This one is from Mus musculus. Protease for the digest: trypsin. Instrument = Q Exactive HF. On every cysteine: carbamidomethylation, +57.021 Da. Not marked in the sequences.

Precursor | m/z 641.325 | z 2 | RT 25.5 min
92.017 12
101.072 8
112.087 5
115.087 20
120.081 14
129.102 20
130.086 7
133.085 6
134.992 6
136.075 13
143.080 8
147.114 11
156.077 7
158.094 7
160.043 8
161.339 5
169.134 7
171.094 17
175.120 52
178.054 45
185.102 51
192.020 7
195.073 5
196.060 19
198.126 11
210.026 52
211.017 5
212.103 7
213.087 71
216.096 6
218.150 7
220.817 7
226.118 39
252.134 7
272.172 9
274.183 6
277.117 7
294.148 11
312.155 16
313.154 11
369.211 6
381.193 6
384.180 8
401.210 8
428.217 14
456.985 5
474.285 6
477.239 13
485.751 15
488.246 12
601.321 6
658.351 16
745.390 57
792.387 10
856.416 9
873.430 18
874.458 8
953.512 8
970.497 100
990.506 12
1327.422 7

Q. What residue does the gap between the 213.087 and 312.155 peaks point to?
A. The gap is 99.068, which matches valine (V), residue mass 99.068.

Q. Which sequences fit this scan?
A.
1) DPVPQSGLSPER - 99%

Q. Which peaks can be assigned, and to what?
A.
- imm Q, 101.072
- imm R-NH3, 112.087
- y1-NH3, 158.094
- y1, 175.120
- b2-H2O, 195.073
- internal-PQ-CO, 198.126
- b2, 213.087
- internal-QS, 216.096
- internal-PQ, 226.118
- b3-H2O, 294.148
- b3, 312.155
- y3, 401.210
- y8-H2O++, 428.217
- y9-NH3++, 477.239
- y9++, 485.751
- y4, 488.246
- y5, 601.321
- y6, 658.351
- y7, 745.390
- y8-NH3, 856.416
- y8, 873.430
- y9, 970.497

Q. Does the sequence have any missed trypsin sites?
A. None present.

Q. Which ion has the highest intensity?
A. It is y9 at m/z 970.497: the last 9 residues (PQSGLSPER), charge 1+.